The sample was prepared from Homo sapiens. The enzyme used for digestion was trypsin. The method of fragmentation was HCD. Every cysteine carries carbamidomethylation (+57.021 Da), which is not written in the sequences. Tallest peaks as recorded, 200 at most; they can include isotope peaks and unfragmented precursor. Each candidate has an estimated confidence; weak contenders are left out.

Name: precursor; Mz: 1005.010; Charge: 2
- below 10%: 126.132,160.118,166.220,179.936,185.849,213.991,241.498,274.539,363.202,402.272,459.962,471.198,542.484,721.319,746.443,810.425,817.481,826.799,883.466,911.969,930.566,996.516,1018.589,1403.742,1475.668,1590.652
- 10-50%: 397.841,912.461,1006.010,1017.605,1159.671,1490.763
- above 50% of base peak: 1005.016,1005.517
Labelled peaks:
  402.272 y4
  746.443 y8
  817.481 y9 +A
  930.566 y10 +L
  1017.605 y11 +S
  1159.671 y13 +AA
  1403.742 y15 +N[Deamidated]E
  1490.763 y16 +S
  911.969 y19^2+ +GFQ
  721.319 b7
  1005.016 precursor^2+
  1005.517 precursor^2+ iso1
  1006.010 precursor^2+ iso2
Candidate: SVGFQSN[Deamidated]EAASLASTGVGVVK
Match probability: 90%
Other possibilities: none close
Molecular formula: C86H141N23O32 | Calculated mass: 2008.0113 Da | Matched intensity: 77% | Taxon: Homo sapiens | Residues the ladder does not order: S1-V2, G3-Q5, S14-V17, G18-K21